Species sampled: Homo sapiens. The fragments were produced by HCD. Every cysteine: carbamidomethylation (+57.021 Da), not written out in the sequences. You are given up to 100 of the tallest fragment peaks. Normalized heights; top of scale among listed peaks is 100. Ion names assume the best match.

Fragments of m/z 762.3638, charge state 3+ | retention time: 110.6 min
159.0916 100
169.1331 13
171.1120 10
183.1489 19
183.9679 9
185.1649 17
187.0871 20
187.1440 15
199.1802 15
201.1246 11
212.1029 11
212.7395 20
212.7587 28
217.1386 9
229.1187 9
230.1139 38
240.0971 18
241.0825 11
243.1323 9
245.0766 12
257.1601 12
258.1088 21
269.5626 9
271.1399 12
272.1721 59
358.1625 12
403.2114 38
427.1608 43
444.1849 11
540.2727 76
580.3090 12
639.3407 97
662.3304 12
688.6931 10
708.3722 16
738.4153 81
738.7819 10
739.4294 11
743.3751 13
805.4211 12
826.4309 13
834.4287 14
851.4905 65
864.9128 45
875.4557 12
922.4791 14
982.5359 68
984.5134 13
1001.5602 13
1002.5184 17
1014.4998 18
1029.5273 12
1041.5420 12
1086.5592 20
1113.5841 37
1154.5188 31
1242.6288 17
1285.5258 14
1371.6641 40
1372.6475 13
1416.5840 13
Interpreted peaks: 159.0916: immonium W; 201.1246: int. LD-CO; 229.1187: int. LD; 230.1139: a2+; 240.0971: b2-H2O+; 241.0825: b2-NH3+; 243.1323: int. EL; 245.0766: int. DE; 258.1088: b2+; 272.1721: y2+; 358.1625: int. LDE; 403.2114: y3+; 427.1608: b3-NH3+; 444.1849: b3+; 540.2727: y4+; 639.3407: y5+; 738.4153: y6+; 851.4905: y7+; 864.9128: y14++; 982.5359: y8+; 1014.4998: y16++; 1113.5841: y9+; 1154.5188: b9-H2O+; 1242.6288: y10+; 1285.5258: b10-H2O+; 1371.6641: y11+; 1416.5840: b11-H2O+
Peptide call: QEWLDELEEMMLVVHMPR (0.99)
Molecular formula: C100H157N25O30S3
Calculated mass: 2284.0690 Da
Backbone bonds with an ion: 13 of 17